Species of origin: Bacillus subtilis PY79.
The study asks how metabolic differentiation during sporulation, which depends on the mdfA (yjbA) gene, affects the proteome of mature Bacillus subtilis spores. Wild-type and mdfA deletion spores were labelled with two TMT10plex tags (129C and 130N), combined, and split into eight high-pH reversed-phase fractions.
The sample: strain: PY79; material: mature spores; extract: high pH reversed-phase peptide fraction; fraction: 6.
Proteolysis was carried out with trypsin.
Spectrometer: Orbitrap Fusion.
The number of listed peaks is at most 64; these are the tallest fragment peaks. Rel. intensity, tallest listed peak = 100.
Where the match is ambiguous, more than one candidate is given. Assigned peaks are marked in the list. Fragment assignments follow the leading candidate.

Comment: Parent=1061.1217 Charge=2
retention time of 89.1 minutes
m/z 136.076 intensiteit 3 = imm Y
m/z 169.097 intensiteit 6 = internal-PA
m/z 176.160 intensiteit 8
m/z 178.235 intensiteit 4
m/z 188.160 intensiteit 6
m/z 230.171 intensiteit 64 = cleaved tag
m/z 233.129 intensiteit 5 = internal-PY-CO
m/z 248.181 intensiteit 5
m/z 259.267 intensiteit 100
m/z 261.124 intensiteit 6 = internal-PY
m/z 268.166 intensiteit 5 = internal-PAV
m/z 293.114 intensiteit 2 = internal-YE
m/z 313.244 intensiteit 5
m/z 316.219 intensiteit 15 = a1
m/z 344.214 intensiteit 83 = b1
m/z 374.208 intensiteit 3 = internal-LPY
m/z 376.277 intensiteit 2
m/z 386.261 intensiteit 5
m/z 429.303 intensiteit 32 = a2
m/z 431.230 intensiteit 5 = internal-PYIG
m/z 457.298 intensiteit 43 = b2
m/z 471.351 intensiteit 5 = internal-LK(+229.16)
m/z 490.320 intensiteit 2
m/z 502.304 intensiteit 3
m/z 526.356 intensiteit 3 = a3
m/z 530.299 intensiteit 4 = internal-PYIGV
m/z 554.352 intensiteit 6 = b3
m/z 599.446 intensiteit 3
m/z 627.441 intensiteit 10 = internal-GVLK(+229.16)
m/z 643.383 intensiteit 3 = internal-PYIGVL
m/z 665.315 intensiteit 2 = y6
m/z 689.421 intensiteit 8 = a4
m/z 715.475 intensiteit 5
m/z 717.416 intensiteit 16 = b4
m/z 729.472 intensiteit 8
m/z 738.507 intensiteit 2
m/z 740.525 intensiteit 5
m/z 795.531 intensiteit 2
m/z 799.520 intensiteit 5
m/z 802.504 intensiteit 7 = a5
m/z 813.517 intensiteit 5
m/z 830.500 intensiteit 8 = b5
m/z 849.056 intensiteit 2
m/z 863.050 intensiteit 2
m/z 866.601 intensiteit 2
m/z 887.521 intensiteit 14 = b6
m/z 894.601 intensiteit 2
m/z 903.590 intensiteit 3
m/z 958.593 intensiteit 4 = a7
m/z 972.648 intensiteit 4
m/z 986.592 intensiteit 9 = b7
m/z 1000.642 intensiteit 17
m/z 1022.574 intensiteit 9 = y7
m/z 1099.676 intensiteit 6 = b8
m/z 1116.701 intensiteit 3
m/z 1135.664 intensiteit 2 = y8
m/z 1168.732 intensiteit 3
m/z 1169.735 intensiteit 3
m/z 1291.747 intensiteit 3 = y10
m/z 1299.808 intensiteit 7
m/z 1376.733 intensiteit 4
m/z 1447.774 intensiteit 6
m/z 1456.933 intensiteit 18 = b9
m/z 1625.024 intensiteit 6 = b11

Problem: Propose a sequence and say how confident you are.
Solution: (+229.16)-NLPYIGVLK(+229.16)PAVYES [0.99]

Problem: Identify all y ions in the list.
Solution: y6, y7, y8 and y10.